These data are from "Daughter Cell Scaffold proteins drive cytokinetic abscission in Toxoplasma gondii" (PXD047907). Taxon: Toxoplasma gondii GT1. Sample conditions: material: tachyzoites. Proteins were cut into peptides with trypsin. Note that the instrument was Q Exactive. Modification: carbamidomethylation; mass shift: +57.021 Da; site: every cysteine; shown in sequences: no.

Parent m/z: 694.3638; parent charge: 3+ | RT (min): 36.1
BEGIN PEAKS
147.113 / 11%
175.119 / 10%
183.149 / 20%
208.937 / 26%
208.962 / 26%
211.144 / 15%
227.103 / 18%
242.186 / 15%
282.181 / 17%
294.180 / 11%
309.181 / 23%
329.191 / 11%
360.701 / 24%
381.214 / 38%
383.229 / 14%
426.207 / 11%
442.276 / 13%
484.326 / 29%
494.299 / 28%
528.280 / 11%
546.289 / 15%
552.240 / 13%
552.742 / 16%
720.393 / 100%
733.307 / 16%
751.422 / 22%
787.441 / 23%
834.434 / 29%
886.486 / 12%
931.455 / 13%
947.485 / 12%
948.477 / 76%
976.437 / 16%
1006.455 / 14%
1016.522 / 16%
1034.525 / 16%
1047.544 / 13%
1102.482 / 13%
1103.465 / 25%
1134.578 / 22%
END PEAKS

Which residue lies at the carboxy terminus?
That is lysine (K).

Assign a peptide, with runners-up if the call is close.
1. LKPLATYCSVNNPEISFK (prob. 99%)

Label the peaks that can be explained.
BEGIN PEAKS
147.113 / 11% y1
175.119 / 10% ?
183.149 / 20% PL-CO internal
208.937 / 26% ?
208.962 / 26% ?
211.144 / 15% PL internal
227.103 / 18% PE internal
242.186 / 15% b2
282.181 / 17% PLA internal
294.180 / 11% y2
309.181 / 23% ?
329.191 / 11% ?
360.701 / 24% y6²⁺
381.214 / 38% y3
383.229 / 14% PLAT internal
426.207 / 11% ?
442.276 / 13% ?
484.326 / 29% ?
494.299 / 28% y4
528.280 / 11% ?
546.289 / 15% PLATY internal
552.240 / 13% ?
552.742 / 16% ?
720.393 / 100% y6
733.307 / 16% ?
751.422 / 22% ?
787.441 / 23% ?
834.434 / 29% y7
886.486 / 12% ?
931.455 / 13% y8-NH3
947.485 / 12% ?
948.477 / 76% y8
976.437 / 16% ?
1006.455 / 14% ?
1016.522 / 16% b9-H2O
1034.525 / 16% b9
1047.544 / 13% y9
1102.482 / 13% ?
1103.465 / 25% ?
1134.578 / 22% y10
END PEAKS

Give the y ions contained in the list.
y1, y2, y3, y4, y6, y7, y8, y9 and y10.